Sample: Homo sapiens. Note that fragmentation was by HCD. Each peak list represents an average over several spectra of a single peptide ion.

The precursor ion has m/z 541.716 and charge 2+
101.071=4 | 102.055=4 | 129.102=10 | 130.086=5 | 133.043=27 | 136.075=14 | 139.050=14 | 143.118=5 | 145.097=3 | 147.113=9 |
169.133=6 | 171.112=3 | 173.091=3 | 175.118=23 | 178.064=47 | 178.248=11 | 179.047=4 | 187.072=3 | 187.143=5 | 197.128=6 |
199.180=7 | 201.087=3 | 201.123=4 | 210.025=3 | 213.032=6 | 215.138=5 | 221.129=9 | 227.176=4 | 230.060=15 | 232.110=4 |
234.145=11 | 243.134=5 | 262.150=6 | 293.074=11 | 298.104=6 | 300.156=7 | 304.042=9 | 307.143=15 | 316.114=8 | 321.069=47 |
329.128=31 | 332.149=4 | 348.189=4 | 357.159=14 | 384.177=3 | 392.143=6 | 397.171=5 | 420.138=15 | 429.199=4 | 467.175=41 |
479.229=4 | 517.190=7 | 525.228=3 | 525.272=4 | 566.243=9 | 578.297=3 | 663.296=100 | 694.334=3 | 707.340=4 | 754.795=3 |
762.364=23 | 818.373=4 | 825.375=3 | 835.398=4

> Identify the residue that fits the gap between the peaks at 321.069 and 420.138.
With a residue mass of 99.068, valine (V) matches the gap of 99.069.

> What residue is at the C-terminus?
Lysine (K).

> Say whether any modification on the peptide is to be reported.
Yes. To be listed: carbamidomethylation on C1, carbamidomethylation on C2, carbamidomethylation on C6 and carbamidomethylation on C7.

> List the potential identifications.
C[Carbamidomethyl]C[Carbamidomethyl]VPVC[Carbamidomethyl]C[Carbamidomethyl]K
Assignment confidence: 0.99

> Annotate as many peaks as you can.
147.113 y1; 307.143 y2; 467.175 y3; 566.243 y4; 663.296 y5; 332.149 y5^2; 762.364 y6; 321.069 b2; 420.138 b3; 517.190 b4; 129.102 y1-18; 130.086 y1-17; 133.043 a1; 293.074 a2; 392.143 a3; 169.133 int. VP-28; 197.128 int. VP; 357.159 int. C[Carbamidomethyl]VP